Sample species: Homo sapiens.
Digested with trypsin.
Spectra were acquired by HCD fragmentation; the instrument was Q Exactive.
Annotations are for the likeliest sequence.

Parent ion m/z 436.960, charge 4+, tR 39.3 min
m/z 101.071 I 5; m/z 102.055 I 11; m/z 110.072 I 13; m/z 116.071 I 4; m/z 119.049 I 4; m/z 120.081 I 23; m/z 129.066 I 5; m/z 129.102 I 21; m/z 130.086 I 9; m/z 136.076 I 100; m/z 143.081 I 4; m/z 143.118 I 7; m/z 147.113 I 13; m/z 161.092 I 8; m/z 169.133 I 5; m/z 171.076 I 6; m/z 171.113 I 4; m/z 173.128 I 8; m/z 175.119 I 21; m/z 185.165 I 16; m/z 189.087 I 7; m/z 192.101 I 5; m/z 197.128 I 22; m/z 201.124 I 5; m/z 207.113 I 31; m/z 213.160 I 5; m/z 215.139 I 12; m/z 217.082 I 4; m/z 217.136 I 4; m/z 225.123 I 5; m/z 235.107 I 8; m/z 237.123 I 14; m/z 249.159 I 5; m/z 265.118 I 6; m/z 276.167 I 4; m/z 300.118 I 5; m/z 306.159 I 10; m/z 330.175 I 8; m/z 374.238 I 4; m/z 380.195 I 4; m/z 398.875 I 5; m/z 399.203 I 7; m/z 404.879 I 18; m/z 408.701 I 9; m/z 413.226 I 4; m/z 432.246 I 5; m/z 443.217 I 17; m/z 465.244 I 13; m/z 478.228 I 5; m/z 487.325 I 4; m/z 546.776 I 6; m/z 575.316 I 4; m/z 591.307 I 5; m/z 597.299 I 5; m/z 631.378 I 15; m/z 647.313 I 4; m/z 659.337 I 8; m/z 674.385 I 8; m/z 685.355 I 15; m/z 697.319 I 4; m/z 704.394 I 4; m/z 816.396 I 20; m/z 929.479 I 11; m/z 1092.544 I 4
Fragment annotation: y1 +K 147.113; y7^2 380.195; y8 +G 816.396; y8^2 408.701; b5 443.217; y1-17 130.086
Leading candidate: AQAATWANDGLDAEPSK
Certainty: 0.90
PTMs: none; Molecular formula: C74H113N21O28; Intensity explained: 11%; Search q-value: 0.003; Observed mass: 1743.811 Da; Order not shown by the fragments: A1-T5, W6-D9, L11-S16